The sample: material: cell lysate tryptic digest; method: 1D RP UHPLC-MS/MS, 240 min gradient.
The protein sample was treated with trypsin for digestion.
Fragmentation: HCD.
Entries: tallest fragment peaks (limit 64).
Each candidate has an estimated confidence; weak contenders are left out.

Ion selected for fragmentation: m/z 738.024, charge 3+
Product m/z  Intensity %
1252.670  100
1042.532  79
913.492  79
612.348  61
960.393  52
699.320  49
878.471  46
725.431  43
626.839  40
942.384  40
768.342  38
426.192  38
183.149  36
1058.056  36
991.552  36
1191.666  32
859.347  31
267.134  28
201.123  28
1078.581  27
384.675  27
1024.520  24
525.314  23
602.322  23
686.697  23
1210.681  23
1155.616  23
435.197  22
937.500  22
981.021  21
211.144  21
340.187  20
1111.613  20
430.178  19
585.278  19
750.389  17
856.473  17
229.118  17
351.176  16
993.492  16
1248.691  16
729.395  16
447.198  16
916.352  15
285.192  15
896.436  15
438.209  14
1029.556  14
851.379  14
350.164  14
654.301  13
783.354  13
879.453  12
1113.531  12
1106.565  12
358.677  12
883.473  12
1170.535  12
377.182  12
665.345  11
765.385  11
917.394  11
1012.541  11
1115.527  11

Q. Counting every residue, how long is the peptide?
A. Number of residues: 19.

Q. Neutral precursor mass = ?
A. 2211.050 Da [(m/z − 1.00728) × 3].

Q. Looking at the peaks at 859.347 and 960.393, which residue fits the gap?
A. The step is 101.046; threonine (T) has residue mass 101.048 and matches it.

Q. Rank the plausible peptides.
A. [+43.0058]-VAHSFNC[+57.0215]TPIEGMLSHQLK (confidence 0.99)

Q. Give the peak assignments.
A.
PI-CO internal	183.149
LS internal	201.123
PI internal	211.144
PIE internal	340.187
b6++	350.164
b3	351.176
b7++	430.178
b4	438.209
y4	525.314
b5	585.278
y5	612.348
y11++	626.839
b6	699.320
y6	725.431
y7	856.473
b7	859.347
y8	913.492
b8-H2O	942.384
b8	960.393
y9-H2O	1024.520
y9	1042.532
y10	1155.616
b10	1170.535
y11	1252.670

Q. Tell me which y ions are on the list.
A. y4, y5, y6, y7, y8, y9, y10 and y11.

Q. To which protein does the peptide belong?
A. Proliferation-associated protein 2G4 (PA2G4, Q9UQ80), residues 173 to 191.

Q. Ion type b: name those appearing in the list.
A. b3, b4, b5, b6, b7, b8 and b10.